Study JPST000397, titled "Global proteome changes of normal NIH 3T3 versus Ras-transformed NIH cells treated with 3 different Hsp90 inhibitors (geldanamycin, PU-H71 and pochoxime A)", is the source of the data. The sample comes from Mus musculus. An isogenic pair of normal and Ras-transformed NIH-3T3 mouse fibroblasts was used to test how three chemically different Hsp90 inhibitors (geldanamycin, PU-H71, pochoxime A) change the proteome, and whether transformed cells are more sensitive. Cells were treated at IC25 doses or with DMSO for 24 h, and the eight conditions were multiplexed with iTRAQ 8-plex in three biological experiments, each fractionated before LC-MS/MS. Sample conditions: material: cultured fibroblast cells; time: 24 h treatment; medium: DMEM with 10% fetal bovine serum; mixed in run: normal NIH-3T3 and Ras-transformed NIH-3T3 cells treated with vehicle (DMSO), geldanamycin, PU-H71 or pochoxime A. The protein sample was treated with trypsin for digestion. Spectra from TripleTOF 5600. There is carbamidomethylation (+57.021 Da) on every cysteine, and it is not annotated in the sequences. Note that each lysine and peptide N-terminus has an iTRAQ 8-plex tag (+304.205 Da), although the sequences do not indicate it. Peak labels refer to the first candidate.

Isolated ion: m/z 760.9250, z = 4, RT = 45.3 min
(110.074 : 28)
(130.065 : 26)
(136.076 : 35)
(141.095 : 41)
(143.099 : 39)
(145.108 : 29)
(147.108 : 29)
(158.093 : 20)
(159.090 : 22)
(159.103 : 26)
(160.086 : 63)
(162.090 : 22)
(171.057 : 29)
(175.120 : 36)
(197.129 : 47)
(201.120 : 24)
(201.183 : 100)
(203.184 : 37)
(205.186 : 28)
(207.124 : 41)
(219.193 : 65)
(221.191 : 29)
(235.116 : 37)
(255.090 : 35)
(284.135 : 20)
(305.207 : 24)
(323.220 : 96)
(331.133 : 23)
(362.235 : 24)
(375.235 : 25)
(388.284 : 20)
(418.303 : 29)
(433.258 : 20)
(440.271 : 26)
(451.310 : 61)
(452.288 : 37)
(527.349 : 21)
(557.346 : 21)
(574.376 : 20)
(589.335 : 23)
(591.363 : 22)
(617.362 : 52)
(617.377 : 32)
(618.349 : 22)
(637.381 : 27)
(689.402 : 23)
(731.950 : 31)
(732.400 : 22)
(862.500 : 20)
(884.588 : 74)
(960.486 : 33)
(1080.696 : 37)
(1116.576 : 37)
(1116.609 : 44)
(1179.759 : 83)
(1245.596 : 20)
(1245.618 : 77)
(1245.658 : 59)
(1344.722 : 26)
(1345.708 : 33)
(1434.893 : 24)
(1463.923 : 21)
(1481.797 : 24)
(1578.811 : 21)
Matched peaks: 175.120 -> y1, 375.235 -> y3, 617.362 -> y5, 732.400 -> y6, 960.486 -> y8, 1116.576 -> y10, 1245.618 -> y11, 1344.722 -> y12, 1578.811 -> y14, 452.288 -> b1, 884.588 -> b2, 1080.696 -> b4, 1179.759 -> b5, 731.950 -> b7(2+), 158.093 -> y1-NH3, 110.074 -> immonium H, 159.090 -> immonium W
Possible sequences:
* FKPVVPWPHVEGVEVDLESIR (99%)
Molecular formula: C128[13C]14H222N34[15N]2O37
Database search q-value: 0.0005
Stretches of unproven order: P3-V4, P6-W7, P8-H9, G12-V13, E14-V15, L17-E18, S19-I20